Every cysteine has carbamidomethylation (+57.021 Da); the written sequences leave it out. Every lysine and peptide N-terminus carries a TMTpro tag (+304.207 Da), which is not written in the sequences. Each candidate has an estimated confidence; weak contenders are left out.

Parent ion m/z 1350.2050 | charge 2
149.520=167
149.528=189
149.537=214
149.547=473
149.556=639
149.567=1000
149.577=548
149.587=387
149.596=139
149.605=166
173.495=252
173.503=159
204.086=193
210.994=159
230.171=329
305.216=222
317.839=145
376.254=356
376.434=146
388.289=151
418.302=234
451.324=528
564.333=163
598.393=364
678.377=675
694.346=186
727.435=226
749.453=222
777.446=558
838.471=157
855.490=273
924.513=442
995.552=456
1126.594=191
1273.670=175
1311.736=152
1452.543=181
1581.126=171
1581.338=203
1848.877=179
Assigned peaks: 451.324 y1 +K, 598.393 y2 +F, 727.435 y3 +E, 855.490 y4 +Q, 1311.736 y8, 376.254 b1 +A, 564.333 b3 +TS, 678.377 b4 +N, 777.446 b5 +V, 924.513 b6 +F, 995.552 b7 +A, 1126.594 b8 +M, 1273.670 b9 +F, 838.471 y4-NH3, 749.453 a5, 305.216 tag ion
Candidate: ATSNVFAMFDQSQIQEFK
How sure: confident
Alternative assignments: none close
Calculated mass: 2698.3922 Da
Precursor error: +1.2 ppm
Explained intensity: 44%
Cleavages seen: 13 of 17
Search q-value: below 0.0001

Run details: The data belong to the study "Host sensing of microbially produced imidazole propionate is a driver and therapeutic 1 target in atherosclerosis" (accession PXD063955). The sample derives from Mus musculus. Digestion: trypsin. Acquisition: HCD on Orbitrap Fusion.